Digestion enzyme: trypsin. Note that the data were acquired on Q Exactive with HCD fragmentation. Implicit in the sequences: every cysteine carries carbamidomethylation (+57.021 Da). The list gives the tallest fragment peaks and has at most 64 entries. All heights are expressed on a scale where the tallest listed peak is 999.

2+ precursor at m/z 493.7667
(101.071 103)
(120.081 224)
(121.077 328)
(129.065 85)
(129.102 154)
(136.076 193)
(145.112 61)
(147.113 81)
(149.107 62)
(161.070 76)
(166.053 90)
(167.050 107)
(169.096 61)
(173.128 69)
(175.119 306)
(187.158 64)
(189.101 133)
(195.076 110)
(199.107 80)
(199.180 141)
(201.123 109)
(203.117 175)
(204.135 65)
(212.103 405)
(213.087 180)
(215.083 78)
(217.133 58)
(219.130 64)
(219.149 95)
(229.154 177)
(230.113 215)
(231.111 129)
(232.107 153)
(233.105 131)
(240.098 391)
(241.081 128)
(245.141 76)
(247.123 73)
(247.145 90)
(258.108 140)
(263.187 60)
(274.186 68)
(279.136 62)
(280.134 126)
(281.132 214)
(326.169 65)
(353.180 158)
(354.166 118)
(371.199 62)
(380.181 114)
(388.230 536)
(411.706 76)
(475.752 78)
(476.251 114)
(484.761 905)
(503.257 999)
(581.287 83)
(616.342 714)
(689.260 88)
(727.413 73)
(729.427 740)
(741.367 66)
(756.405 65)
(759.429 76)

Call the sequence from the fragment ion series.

The precursor's neutral mass is 985.519 Da, given m/z 493.7667 and charge 2+.

y ions in order from the C-terminus, measured from water plus a proton (19.018):
y1 175.119: +156.101 = R
y2 274.186: +99.067 = V
y3 388.230: +114.044 = N
y4 503.257: +115.027 = D
y5 616.342: +113.085 = L/I
y6 729.427: +113.085 = L/I
From the final y ion to the whole peptide (MH+): 257.10 = a mass that would fit A + W, or C(+57.02) + P, or E + Q

Sequence with mass gaps: <gap 257.10>LLDNVR. Any L could be I.

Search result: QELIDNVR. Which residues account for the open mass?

Gap 257.10 -> QE (257.101)
The whole peptide comes to 985.519 Da, against 985.519 measured.

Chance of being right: 99%
Peak assignments: 101.071 = a1+; 175.119 = y1+; 230.113 = a2+; 240.098 = b2-H2O+; 241.081 = b2-NH3+; 258.108 = b2+; 274.186 = y2+; 353.180 = b3-H2O+; 354.166 = b3-NH3+; 388.230 = y3+; 484.761 = p-H2O++; 503.257 = y4+; 581.287 = b5-H2O+; 616.342 = y5+; 729.427 = y6+